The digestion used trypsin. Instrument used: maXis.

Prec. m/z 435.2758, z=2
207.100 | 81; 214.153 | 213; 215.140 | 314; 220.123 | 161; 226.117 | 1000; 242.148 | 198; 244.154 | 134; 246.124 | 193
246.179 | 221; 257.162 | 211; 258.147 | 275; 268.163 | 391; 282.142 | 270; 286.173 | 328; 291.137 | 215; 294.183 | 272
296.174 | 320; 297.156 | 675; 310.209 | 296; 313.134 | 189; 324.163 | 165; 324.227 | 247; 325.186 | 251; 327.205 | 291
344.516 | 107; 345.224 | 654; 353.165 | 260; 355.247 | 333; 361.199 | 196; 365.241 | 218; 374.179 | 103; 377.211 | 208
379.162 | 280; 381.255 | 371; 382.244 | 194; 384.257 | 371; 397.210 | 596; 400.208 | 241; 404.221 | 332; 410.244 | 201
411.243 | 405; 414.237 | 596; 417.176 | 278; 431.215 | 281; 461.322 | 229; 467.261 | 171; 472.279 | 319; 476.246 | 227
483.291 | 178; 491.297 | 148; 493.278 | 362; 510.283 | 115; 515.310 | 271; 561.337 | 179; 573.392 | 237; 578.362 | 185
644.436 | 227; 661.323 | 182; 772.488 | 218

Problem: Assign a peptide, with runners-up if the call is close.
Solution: PQALTLVK 95%

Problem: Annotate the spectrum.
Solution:
- 226.12: b2
- 246.18: y2
- 297.16: b3
- 382.24: a4
- 410.24: b4
- 493.28: b5-H2O
- 573.39: y5
- 644.44: y6
- 772.49: y7